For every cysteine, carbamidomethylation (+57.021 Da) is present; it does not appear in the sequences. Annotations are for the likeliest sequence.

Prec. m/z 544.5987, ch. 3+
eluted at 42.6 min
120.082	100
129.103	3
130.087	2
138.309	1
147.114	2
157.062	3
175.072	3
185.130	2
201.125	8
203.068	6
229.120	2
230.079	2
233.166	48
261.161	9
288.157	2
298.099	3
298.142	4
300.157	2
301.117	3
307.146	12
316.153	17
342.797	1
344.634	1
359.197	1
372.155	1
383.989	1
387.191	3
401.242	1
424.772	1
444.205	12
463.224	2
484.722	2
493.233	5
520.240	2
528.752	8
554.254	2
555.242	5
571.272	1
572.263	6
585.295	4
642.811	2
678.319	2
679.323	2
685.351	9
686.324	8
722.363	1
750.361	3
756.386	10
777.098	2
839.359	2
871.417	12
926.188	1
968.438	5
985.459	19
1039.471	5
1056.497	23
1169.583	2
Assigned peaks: y1 = 147.114, y2 = 307.146, y3 = 444.205, y4 = 572.263, y5 = 685.351, y6 = 756.386, y7 = 871.417, y8 = 985.459, y8^2 = 493.233, y9 = 1056.497, y9^2 = 528.752, y10 = 1169.583, y10^2 = 585.295, y11^2 = 642.811, y12^2 = 686.324, b2 = 261.161, b4 = 463.224, y1-H2O = 129.103, y1-NH3 = 130.087, y4-H2O = 554.254, y4-NH3 = 555.242, y8-NH3 = 968.438, y8-NH3^2 = 484.722, y9-NH3 = 1039.471, y9-NH3^2 = 520.240, a2 = 233.166, internal SD-CO = 175.072, internal IA = 185.130, internal LS = 201.125, internal SD = 203.068, internal DI = 229.120, internal ND = 230.079, internal HC = 298.099, internal LSD-H2O = 298.142, internal DIA = 300.157, internal AND = 301.117, internal LSD = 316.153, internal ANDA = 372.155, internal SDIA = 387.191, imm F = 120.082
Peptide call: FLSDIANDALQHCK (confidence 0.95)
Elemental formula: C70H110N20O23S; Bond coverage: 12 of 13; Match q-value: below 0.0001; Order not shown by the fragments: F1-L2

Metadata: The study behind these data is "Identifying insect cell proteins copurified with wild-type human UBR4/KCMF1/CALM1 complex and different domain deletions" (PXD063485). The specimen is from Trichoplusia ni. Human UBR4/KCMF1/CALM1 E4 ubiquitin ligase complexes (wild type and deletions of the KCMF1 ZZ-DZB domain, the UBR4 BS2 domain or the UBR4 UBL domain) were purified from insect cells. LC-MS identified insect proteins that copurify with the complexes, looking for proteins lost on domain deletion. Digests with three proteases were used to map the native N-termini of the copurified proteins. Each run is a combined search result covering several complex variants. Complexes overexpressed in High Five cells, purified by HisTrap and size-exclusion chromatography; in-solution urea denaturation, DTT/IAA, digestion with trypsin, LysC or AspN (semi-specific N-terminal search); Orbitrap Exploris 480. Sample details: strain: High Five cells; material: purified recombinant human UBR4/KCMF1/CALM1 complex with copurified insect proteins; extract: HisTrap affinity and size-exclusion purification. Enzyme used for proteolysis: trypsin. The peptide ions were fragmented by HCD; the mass spectrometer was Orbitrap Exploris 480.